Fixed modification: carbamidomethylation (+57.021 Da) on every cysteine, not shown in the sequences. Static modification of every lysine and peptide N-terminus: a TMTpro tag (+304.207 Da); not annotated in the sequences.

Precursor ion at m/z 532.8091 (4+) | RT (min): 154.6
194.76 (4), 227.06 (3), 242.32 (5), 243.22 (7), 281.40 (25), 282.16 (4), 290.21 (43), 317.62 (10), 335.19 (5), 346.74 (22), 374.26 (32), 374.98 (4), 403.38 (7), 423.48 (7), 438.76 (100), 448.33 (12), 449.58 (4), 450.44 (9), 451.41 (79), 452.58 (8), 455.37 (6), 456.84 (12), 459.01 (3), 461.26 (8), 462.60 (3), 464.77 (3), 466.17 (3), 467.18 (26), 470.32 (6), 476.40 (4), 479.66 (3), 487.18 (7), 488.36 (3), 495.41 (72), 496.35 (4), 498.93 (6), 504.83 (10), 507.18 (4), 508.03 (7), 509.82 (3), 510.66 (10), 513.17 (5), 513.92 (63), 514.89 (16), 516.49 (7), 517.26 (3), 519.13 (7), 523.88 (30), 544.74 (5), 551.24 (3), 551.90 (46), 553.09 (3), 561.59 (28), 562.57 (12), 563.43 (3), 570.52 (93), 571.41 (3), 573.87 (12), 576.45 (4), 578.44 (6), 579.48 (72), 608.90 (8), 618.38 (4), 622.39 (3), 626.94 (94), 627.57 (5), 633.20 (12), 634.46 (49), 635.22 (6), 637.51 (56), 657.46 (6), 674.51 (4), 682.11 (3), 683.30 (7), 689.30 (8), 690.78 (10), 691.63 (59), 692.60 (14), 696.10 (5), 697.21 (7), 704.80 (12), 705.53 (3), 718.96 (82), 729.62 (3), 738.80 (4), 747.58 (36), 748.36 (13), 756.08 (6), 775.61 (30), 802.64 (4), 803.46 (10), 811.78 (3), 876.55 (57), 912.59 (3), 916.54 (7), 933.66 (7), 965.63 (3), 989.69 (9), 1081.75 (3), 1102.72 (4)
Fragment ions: 451.41 y1 +K; 579.48 y2 +Q; 290.21 y2++; 692.60 y3 +I; 346.74 y3++; 912.59 y5 +GY; 456.84 y5++; 513.92 y6++ +N; 570.52 y7++ +I; 626.94 y8++ +L; 691.63 y9++ +E; 634.46 b3 +EEA; 747.58 b4 +L; 876.55 b5 +E; 989.69 b6 +L; 495.41 b6++; 1102.72 b7 +I; 551.90 b7++; 608.90 b8++ +N; 637.51 b9++ +G; 718.96 b10++ +Y; 775.61 b11++ +I; 674.51 y3-H2O; 452.58 y1 iso1
Call: EEALELINGYIQK
Confidence: 99%
Other contenders: nothing close
Modified residues: only the fixed ones | Formula: C84[13C]14H160N18[15N]4O29 | Error: +0.0 ppm | Cleavages seen: 10 of 12 | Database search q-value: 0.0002 | Protein's organism: Homo sapiens | Precursor neutral mass: 2127.207 Da

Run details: This one is from Homo sapiens. Proteome integral solubility alteration (PISA) thermal stability assays were used to find proteins whose thermostability changes with calcium, across human cell lysate, yeast lysate and mouse mitochondria. In these runs, HEK293T lysates treated with EGTA, calcium, magnesium or calcium plus magnesium were heated over a 42-62 °C gradient, and the soluble fractions were TMTpro-multiplexed and fractionated. The sample: strain: HEK293T; material: cell lysate, soluble fraction after heating; treatment: thermal gradient 42-62 °C (PISA). The protein sample was treated with trypsin for digestion. Which instrument and fragmentation? Orbitrap Eclipse and CID. Fragment tolerance: 0.5 m/z.